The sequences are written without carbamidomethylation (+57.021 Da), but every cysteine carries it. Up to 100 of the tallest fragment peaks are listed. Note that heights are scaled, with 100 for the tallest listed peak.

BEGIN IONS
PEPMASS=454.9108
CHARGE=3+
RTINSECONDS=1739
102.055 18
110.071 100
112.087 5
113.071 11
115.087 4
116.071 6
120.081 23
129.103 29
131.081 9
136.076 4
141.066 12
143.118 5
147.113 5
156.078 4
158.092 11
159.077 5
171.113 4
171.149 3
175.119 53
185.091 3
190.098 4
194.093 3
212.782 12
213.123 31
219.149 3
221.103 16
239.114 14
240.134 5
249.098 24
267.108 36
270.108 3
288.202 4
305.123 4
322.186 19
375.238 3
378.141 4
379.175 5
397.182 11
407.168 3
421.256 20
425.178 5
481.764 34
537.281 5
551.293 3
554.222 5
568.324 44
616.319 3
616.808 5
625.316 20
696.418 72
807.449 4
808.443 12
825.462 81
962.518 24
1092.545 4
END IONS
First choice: IGTEHEKFVFR
Confidence in the match: 0.99
PTMs: none
Elemental formula: C63H95N17O17
Theoretical neutral mass: 1361.7092 Da
Intensity explained: 77%
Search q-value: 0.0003
Residues the ladder does not order: T3-E4
Fragment ions:
ion	m/z
imm. E	102.055
imm. H	110.071
imm. R-NH3	112.087
imm. F	120.081
int(GT-CO)	131.081
int(GT-H2O)	141.066
a2	143.118
y1-NH3	158.092
int(GT)	159.077
b2	171.113
y1	175.119
int(EH-CO)	239.114
int(EH-H2O)	249.098
int(EH)	267.108
y2	322.186
int(KFV)	375.238
y3	421.256
int(GTEH)	425.178
y7 2+	481.764
y8-H2O 2+	537.281
y4-NH3	551.293
y4	568.324
y10-H2O 2+	616.319
y10-NH3 2+	616.808
y10 2+	625.316
y5	696.418
y6-H2O	807.449
y6	825.462
y7	962.518

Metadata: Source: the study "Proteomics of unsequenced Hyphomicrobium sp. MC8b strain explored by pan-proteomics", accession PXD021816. The origin of the sample is Hyphomicrobium sp. MC8b. Proteins were digested with trypsin. These spectra were measured on Q Exactive HF.